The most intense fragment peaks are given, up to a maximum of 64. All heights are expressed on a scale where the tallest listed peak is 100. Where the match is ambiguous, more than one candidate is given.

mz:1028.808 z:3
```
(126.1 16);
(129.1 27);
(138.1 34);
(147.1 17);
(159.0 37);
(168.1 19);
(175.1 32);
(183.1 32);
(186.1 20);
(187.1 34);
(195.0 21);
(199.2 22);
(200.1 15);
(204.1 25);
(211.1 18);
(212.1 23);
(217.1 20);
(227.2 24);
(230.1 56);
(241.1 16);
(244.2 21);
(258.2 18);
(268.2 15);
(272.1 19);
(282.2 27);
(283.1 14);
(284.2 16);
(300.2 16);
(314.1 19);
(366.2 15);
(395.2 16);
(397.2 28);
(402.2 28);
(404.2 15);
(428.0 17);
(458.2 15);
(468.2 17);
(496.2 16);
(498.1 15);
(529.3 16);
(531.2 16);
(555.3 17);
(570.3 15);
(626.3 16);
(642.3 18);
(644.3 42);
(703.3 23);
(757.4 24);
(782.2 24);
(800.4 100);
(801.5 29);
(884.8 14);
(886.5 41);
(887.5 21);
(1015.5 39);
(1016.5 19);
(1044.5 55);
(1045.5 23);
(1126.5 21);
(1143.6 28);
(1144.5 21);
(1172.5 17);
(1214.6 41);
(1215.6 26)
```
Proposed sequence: SVVNS[+79.9663]PHHSTQSDTCPLAQEEILEINR - 55%; alternatively S[+79.9663]VVNSPHHSTQSDTCPLAQEEILEINR - 30%; alternatively SVVNSPHHSTQS[+79.9663]DTCPLAQEEILEINR - 5%
The doubt is over which residue is modified.
Source protein: Voltage-gated potassium channel KCNC1 (Kcnc1, P15388) | Location: 474-500 | Measured neutral mass: 3083.402 Da
Ion assignments for the leading candidate:
```
(126.1 16) "?";
(129.1 27) "?";
(138.1 34) "?";
(147.1 17) "?";
(159.0 37) "a2+";
(168.1 19) "?";
(175.1 32) "y1+";
(183.1 32) "?";
(186.1 20) "?";
(187.1 34) "b2+";
(195.0 21) "?";
(199.2 22) "?";
(200.1 15) "?";
(204.1 25) "?";
(211.1 18) "?";
(212.1 23) "?";
(217.1 20) "?";
(227.2 24) "?";
(230.1 56) "?";
(241.1 16) "?";
(244.2 21) "?";
(258.2 18) "a3+";
(268.2 15) "b3-H2O+";
(272.1 19) "y2-NH3+";
(282.2 27) "?";
(283.1 14) "?";
(284.2 16) "?";
(300.2 16) "?";
(314.1 19) "?";
(366.2 15) "?";
(395.2 16) "?";
(397.2 28) "?";
(402.2 28) "y3+";
(404.2 15) "?";
(428.0 17) "?";
(458.2 15) "?";
(468.2 17) "?";
(496.2 16) "?";
(498.1 15) "?";
(529.3 16) "?";
(531.2 16) "y4+";
(555.3 17) "?";
(570.3 15) "?";
(626.3 16) "y5-H2O+";
(642.3 18) "?";
(644.3 42) "y5+";
(703.3 23) "b7-H3PO4+";
(757.4 24) "y6+";
(782.2 24) "?";
(800.4 100) "?";
(801.5 29) "?";
(884.8 14) "?";
(886.5 41) "y7+";
(887.5 21) "y7+ iso1";
(1015.5 39) "y8+";
(1016.5 19) "y8+ iso1";
(1044.5 55) "?";
(1045.5 23) "?";
(1126.5 21) "y9-NH3+ or b10+";
(1143.6 28) "y9+";
(1144.5 21) "y9+ iso1";
(1172.5 17) "b22-H3PO4++";
(1214.6 41) "y10+";
(1215.6 26) "y10+ iso1"
```

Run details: Source species: Mus musculus. The spectra were recorded on Orbitrap Fusion Lumos. Low-resolution MS/MS; allow 0.5 m/z on fragment masses.